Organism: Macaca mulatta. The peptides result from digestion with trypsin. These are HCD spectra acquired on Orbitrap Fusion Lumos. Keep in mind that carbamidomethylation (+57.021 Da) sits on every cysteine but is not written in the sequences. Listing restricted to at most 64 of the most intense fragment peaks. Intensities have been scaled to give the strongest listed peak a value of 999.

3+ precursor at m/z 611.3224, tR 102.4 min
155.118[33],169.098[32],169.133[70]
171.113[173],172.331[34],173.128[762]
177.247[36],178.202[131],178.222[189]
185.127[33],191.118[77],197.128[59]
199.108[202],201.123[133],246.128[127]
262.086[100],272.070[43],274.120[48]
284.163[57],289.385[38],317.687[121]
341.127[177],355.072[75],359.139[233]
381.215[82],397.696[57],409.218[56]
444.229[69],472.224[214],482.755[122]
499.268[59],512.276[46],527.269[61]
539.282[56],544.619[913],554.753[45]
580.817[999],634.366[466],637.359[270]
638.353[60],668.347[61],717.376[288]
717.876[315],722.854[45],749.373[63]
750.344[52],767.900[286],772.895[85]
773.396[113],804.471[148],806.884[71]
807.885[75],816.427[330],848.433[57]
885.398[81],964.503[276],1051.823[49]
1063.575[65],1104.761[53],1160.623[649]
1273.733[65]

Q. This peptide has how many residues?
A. Length: 16 residues.

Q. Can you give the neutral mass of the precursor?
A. Neutral mass: 1830.945 Da; formula: (m/z − 1.00728) × 3.

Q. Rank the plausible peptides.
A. SLPTCLPVCGLPKFSR (0.99)

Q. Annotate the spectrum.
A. {"580.817": "y10(2+)", "544.619": "y14(3+)", "173.128": "a2", "1160.623": "y10", "634.366": "y5", "816.427": "y14(2+)", "717.876": "y12(2+) 13C", "717.376": "y12(2+)", "767.900": "y13(2+)", "964.503": "y8", "637.359": "y11(2+)", "359.139": "internal PTC", "472.224": "internal LPTC", "199.108": "internal PT", "341.127": "internal PTC-H2O", "171.113": "internal GL", "804.471": "y7", "201.123": "b2", "246.128": "internal CL-CO", "482.755": "y8(2+)", "317.687": "y5(2+)", "262.086": "internal TC", "381.215": "b4-H2O", "169.133": "internal PV-CO", "1063.575": "y9", "668.347": "internal PTCLPV", "197.128": "internal PV", "409.218": "y3", "274.120": "internal CL"}